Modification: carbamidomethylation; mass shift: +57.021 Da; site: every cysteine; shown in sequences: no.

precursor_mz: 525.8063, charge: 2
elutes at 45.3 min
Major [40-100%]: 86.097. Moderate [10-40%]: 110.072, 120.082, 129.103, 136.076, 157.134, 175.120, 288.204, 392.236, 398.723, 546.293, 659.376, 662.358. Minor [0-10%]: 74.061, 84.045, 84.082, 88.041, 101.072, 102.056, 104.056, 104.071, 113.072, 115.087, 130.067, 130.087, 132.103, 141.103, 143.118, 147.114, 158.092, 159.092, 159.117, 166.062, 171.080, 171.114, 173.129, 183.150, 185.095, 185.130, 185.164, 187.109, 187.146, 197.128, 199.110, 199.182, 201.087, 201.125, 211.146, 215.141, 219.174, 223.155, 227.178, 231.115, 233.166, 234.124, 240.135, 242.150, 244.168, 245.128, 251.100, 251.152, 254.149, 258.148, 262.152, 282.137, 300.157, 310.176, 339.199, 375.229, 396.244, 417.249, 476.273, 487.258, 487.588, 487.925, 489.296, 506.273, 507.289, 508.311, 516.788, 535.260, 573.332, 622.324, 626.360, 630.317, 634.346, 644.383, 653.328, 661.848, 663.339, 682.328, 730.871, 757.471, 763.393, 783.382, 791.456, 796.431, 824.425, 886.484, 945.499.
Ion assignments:
y1 +R 175.120
y2 +L 288.204
y3 +E 417.249
y4 +E 546.293
y5 +I 659.376
y6 +H 796.431
y6++ 398.723
b3 +(+27.99)-LLH 392.236
b5 +IE 634.346
b6 +E 763.393
y1-NH3 158.092
a2 227.178
precursor-H2O++ 516.788
Imm-E-H2O 84.045
Imm-L/I 86.097
Imm-E 102.056
Imm-H 110.072
Proposed sequence: (+27.99)-LLHIEELR, probability 85%
Modifications: formylation on the N-terminus
Intensity explained: 40%
Backbone bonds with an ion: 6 of 7
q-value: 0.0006
Protein's organism: Homo sapiens
Neutral mass: 1049.598 Da
Residues whose order the peaks leave open: L1-L2

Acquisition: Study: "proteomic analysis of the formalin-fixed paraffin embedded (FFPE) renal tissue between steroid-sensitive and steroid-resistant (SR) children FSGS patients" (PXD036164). Sample: Homo sapiens. The sample: material: kidney biopsy, formalin-fixed paraffin-embedded; clinical group: focal segmental glomerulosclerosis (children). Protease: trypsin. Tandem mass spectra were obtained on Q Exactive HF by means of HCD fragmentation.